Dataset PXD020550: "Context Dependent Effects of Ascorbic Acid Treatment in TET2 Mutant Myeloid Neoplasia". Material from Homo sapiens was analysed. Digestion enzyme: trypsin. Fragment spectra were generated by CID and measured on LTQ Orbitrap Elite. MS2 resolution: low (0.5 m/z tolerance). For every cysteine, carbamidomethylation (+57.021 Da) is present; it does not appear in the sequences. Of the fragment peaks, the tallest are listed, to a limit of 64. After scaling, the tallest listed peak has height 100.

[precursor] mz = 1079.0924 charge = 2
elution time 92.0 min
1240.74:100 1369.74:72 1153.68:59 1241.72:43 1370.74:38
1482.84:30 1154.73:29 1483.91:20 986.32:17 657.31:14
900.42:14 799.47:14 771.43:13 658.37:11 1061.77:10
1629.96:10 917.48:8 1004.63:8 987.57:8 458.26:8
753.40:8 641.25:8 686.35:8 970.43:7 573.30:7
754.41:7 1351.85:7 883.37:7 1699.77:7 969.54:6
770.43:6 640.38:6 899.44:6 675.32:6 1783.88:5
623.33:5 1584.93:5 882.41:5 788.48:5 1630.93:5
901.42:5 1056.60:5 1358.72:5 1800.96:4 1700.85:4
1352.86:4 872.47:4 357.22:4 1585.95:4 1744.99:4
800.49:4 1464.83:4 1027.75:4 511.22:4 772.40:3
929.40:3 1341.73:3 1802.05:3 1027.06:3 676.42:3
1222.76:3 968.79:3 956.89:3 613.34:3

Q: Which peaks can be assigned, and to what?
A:
* 357.22 = y(3)
* 458.26 = y(4)
* 511.22 = b(5)-NH3
* 573.30 = y(5)
* 657.31 = b(6)-H2O
* 675.32 = b(6)
* 676.42 = b(6) M+1
* 686.35 = y(6)
* 770.43 = b(7)-H2O
* 771.43 = b(7)-NH3
* 772.40 = b(7)-NH3 M+1
* 788.48 = b(7)
* 799.47 = y(7)
* 800.49 = y(7) M+1
* 872.47 = y(15)++
* 899.44 = b(8)-H2O
* 900.42 = b(8)-NH3
* 901.42 = b(8)-NH3 M+1
* 917.48 = b(8)
* 929.40 = y(16)++
* 969.54 = y(8)
* 986.32 = y(17)++
* 987.57 = b(9)-NH3
* 1004.63 = b(9)
* 1056.60 = y(9)
* 1153.68 = y(10)
* 1154.73 = y(10) M+1
* 1222.76 = y(11)-H2O
* 1240.74 = y(11)
* 1241.72 = y(11) M+1
* 1341.73 = b(12)-NH3
* 1351.85 = y(12)-H2O
* 1352.86 = y(12)-H2O M+1
* 1358.72 = b(12)
* 1369.74 = y(12)
* 1370.74 = y(12) M+1
* 1464.83 = y(13)-H2O
* 1482.84 = y(13)
* 1483.91 = y(13) M+1
* 1584.93 = b(14)
* 1585.95 = b(14) M+1
* 1629.96 = y(14)
* 1630.93 = y(14) M+1
* 1699.77 = b(15)
* 1700.85 = b(15) M+1
* 1783.88 = b(16)-NH3
* 1800.96 = b(16)
* 1802.05 = b(16) M+1

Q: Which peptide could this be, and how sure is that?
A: SVLNNFIESPSK(ac)LLDTPIK 0.99

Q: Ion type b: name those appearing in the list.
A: b6, b7, b8, b9, b12, b14, b15 and b16.

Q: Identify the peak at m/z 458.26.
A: m/z 458.26 is identified as y(4), representing the last 4 residues (TPIK), charge 1+.

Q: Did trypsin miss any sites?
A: Missed cleavages: none.

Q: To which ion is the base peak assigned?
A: m/z 1240.74 represents y(11), namely the last 11 residues (SPSKLLDTPIK), charge 1+.